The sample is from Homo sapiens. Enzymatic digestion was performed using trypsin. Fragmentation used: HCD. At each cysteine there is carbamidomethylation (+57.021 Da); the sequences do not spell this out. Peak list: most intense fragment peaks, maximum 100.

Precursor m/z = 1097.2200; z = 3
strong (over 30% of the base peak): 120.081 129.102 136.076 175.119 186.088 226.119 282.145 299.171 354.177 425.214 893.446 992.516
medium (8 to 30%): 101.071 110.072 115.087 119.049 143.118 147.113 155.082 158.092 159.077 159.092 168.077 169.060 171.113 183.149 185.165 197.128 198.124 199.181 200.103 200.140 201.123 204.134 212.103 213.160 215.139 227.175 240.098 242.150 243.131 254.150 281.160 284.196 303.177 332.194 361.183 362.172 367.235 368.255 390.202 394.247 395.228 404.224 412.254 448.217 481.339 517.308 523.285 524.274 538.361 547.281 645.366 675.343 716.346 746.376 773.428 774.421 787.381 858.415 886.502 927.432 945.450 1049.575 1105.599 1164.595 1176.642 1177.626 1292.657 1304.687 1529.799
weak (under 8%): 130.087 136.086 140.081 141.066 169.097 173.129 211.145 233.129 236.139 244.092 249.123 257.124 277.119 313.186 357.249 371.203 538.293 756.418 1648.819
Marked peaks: 175.12 y1, 303.18 y3, 404.22 y4, 517.31 y5, 645.37 y6, 773.43 y7, 886.50 y8, 1049.58 y9, 1164.60 y10, 1292.66 y11, 1648.82 y14, 186.09 b2, 299.17 b3, 412.25 b4, 168.08 b2-H2O, 169.06 b2-NH3, 281.16 b3-H2O, 282.15 b3-NH3, 394.25 b4-H2O, 395.23 b4-NH3, 523.29 b5-H2O, 524.27 b5-NH3, 101.07 a1, 158.09 a2, 141.07 internal TG-H2O, 143.12 internal GL-CO, 159.08 internal TG, 171.11 internal GL, 197.13 internal IT-H2O, 199.18 internal LL-CO, 215.14 internal IT, 227.18 internal LL, 242.15 internal IQ, 244.09 internal NE, 249.12 internal EF-CO, 257.12 internal QQ, 277.12 internal EF, 284.20 internal GLL, 362.17 internal FVD, 390.20 internal LEF, 110.07 immonium H, 120.08 immonium F, 136.08 immonium Y
Putative IDs:
1. QGLLEFVDITATNHTNEIQDYLQQLTGAR picked at isotope +1 (moderate)
2. QGLLEFVDITATN(deam)HTNEIQDYLQQLTGAR (very weak)